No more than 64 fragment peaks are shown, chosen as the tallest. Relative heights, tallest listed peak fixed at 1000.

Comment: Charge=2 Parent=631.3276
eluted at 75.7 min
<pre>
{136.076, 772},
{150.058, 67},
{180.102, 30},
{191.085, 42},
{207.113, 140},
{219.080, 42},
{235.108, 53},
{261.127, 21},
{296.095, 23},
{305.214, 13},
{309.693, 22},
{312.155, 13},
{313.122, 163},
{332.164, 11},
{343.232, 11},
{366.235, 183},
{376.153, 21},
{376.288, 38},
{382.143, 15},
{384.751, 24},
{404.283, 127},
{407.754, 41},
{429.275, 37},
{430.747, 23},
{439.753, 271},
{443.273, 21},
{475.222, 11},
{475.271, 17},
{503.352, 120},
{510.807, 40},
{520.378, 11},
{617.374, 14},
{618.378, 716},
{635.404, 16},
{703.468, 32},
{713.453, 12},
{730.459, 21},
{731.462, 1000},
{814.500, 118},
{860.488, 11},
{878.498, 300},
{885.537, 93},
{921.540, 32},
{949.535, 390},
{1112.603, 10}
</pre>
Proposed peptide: [TMTpro]-VVDLM[Oxidation]AYM (near certain)
Calculated monoisotopic mass: 1260.6419 Da; Share of listed intensity explained: 84%; Bond coverage: 7 of 7; Termini: one end was not made by the enzyme
Identified fragments: imm. Y (136.076), y1 (150.058), int(M[Oxidation]A-CO) (191.085), int(AY-CO) (207.113), int(M[Oxidation]A) (219.080), int(AY) (235.108), int(LM[Oxidation]) (261.127), whole tag (305.214), y2 (313.122), int(LM[Oxidation]A) (332.164), int(DLM[Oxidation]) (376.153), a1 (376.288), int(M[Oxidation]AY) (382.143), b1 (404.283), int(VDLM[Oxidation]) (475.222), b2 (503.352), b3 (618.378), a4 (703.468), b4-H2O (713.453), b4 (731.462), b5-CH4SO (814.500), b5-H2O (860.488), b5 (878.498), b6-CH4SO (885.537), a6 (921.540), b6 (949.535), b7 (1112.603)

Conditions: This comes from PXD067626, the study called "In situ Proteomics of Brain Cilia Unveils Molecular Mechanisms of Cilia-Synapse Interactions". Species: Mus musculus. Sample conditions: extract: streptavidin-enriched biotinylated proteins; fraction: fraction 7. Cleaved with trypsin. These are HCD spectra.